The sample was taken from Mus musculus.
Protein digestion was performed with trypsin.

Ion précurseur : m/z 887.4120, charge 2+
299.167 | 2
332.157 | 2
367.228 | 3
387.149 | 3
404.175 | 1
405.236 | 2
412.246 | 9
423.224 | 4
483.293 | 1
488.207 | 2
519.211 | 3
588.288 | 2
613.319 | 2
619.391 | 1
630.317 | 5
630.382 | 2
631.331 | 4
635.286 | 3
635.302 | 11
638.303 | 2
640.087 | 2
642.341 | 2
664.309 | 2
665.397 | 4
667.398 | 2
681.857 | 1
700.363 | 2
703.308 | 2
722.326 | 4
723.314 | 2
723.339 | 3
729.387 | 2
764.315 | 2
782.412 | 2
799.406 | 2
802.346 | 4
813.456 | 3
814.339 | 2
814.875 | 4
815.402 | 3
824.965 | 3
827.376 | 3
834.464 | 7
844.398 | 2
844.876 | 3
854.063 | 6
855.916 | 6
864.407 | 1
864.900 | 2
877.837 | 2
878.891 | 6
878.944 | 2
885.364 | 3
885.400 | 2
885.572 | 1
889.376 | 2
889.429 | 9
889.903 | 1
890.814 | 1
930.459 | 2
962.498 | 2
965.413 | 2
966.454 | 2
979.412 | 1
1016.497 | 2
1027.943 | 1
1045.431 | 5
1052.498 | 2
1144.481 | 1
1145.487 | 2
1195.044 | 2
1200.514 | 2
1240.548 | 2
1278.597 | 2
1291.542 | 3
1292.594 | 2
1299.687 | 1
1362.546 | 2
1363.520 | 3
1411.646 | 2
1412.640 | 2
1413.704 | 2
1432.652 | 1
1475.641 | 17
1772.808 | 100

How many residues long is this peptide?
Its length is 14 residues.

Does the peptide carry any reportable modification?
Yes. What should be reported: carbamidomethylation on the N-terminus, oxidation on M5 and carbamidomethylation on C7.

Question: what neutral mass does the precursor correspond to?
The value is 1772.809 Da, the product of (m/z − 1.00728) and 2.

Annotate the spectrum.
423.224	y3 +FEK
635.302	y5 +PD
722.326	y6 +S
885.400	y7 +Y
1045.431	y8 +C(cam)
1144.481	y9 +V
1291.542	y10 +M(ox)
1362.546	y11 +A
1475.641	y12 +L
802.346	y13++ +Q
299.167	b2 +(cam)-IQ
412.246	b3 +L
483.293	b4 +A
630.317	b5 +M(ox)
729.387	b6 +V
889.429	b7 +C(cam)
1052.498	b8 +Y
1411.646	y12-CH4SO
665.397	b6-CH4SO
878.891	parent-NH3++
1412.640	y12-CH4SO isotope

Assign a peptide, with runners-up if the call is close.
(cam)-IQLAM(ox)VC(cam)YSPDFEK
ID confidence: high

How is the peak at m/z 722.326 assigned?
That's y6 at m/z 722.326, in other words the last 6 residues (SPDFEK), charge 1+.

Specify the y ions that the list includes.
y3, y5, y6, y7, y8, y9, y10, y11, y12 and y13.

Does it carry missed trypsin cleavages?
Missed cleavages: none.